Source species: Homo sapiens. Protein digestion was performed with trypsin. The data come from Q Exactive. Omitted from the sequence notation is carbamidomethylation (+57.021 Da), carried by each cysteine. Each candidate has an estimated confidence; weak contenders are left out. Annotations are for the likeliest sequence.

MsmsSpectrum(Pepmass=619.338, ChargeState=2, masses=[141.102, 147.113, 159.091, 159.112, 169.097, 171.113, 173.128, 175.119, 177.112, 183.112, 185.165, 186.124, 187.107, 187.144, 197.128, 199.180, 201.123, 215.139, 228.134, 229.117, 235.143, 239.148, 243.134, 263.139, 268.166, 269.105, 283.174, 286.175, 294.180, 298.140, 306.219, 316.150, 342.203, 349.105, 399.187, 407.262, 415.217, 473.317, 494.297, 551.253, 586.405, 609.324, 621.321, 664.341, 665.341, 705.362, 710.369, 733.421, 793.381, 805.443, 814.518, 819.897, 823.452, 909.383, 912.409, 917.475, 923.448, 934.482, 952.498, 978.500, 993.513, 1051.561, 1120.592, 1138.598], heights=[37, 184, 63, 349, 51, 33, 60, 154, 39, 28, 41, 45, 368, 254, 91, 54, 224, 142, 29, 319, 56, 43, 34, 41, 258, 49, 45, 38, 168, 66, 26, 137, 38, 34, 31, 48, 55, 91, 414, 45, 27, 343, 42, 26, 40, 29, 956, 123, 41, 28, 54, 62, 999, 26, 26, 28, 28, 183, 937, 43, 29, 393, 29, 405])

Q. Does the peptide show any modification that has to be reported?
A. Yes, the following: deamidation on N7.

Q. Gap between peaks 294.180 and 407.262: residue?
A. Gap of 113.082 observed, consistent with residue mass 113.084 for leucine or isoleucine (L/I).

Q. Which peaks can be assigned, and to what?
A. 147.11 = y1+, 159.11 = a2+, 169.10 = b2-H2O+, 173.13 = SL-CO internal, 183.11 = SL-H2O internal, 187.11 = b2+, 187.14 = LT-CO internal, 197.13 = LT-H2O internal, 201.12 = SL internal, 215.14 = LT internal, 229.12 = VE internal, 243.13 = EL internal, 268.17 = b3-H2O+, 286.18 = b3+, 294.18 = y2+, 298.14 = SVE-H2O internal, 316.15 = SVE internal, 342.20 = VEL internal, 407.26 = y3+, 415.22 = b4+, 494.30 = y4+, 609.32 = y5+, 710.37 = y6+, 805.44 = y7-H2O+, 823.45 = y7+, 934.48 = y8-H2O+, 952.50 = y8+, 1051.56 = y9+, 1120.59 = y10-H2O+, 1138.60 = y10+

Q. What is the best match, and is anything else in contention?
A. {"VSVELTN[+0.9840]SLFK": 0.99}

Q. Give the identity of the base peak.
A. What appears at m/z 823.452 is y7+, namely the last 7 residues (LTNSLFK), charge 1+.

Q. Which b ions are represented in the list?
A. b2, b3 and b4.